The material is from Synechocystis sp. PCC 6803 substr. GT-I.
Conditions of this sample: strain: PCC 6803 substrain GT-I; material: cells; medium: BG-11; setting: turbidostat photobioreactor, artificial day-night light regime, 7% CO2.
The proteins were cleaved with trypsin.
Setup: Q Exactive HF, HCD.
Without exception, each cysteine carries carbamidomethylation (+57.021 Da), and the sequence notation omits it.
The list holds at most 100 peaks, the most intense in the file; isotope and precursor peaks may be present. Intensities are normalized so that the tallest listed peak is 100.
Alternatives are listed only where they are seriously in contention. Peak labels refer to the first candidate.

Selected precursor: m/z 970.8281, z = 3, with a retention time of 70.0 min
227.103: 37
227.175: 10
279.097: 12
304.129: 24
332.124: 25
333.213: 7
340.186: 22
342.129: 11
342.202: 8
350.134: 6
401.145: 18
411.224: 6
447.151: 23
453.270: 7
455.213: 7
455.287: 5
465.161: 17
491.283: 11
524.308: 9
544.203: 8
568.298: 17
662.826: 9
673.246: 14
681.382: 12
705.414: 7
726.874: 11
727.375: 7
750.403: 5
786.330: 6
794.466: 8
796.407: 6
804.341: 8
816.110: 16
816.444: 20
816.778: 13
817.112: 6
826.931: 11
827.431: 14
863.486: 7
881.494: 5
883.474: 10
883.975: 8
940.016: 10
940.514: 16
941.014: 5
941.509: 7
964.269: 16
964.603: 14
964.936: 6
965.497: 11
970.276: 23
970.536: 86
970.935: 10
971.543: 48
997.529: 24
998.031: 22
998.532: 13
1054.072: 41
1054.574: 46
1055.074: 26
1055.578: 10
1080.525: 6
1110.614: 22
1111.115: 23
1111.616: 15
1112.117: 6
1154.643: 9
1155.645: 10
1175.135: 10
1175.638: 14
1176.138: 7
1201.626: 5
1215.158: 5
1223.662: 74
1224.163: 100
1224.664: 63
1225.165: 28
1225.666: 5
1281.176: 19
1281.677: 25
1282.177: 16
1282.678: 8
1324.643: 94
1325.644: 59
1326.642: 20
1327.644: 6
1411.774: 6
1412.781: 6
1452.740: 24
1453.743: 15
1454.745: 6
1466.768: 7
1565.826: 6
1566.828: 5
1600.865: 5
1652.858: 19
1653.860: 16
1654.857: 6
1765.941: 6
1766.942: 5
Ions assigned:
333.213	y3
491.283	y5
705.414	y7
965.497	y9
1080.525	y10
1324.643	y12
662.826	y12(2+)
1452.740	y13
726.874	y13(2+)
1565.826	y14
1652.858	y15
826.931	y15(2+)
1765.941	y16
883.474	y16(2+)
940.016	y17(2+)
997.529	y18(2+)
1054.072	y19(2+)
1110.614	y20(2+)
1175.135	y21(2+)
1223.662	y22(2+)
1281.176	y23(2+)
350.134	b3
465.161	b4
804.341	b7
332.124	b3-H2O
447.151	b4-H2O
544.203	b5-H2O
673.246	b6-H2O
786.330	b7-H2O
227.103	int PE
227.175	int II
279.097	int YD
340.186	int PEI
342.129	int DPE
342.202	int IID
453.270	int PEII
455.213	int DPEI
455.287	int IIDL
568.298	int PEIID
681.382	int PEIIDL
727.375	y13(2+) isotope
827.431	y15(2+) isotope
883.975	y16(2+) isotope
940.514	y17(2+) isotope
941.014	y17(2+) 2nd isotope
941.509	y17(2+) 3rd isotope
998.031	y18(2+) isotope
998.532	y18(2+) 2nd isotope
1054.574	y19(2+) isotope
1055.074	y19(2+) 2nd isotope
1055.578	y19(2+) 3rd isotope
1111.115	y20(2+) isotope
1111.616	y20(2+) 2nd isotope
1112.117	y20(2+) 3rd isotope
1175.638	y21(2+) isotope
1176.138	y21(2+) 2nd isotope
1224.163	y22(2+) isotope
1224.664	y22(2+) 2nd isotope
1225.165	y22(2+) 3rd isotope
1281.677	y23(2+) isotope
1282.177	y23(2+) 2nd isotope
1282.678	y23(2+) 3rd isotope
1325.644	y12 isotope
1326.642	y12 2nd isotope
1327.644	y12 3rd isotope
1453.743	y13 isotope
1454.745	y13 2nd isotope
1566.828	y14 isotope
1653.860	y15 isotope
1654.857	y15 2nd isotope
1766.942	y16 isotope
ID: EGYDPEIIDLISLKPFDMETISASVK - 99%
Precursor error: +0.2 ppm
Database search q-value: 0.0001
Order not shown by the fragments: E1-Y3, P15-F16, M18-E19, T20-I21, S22-A23, S24-K26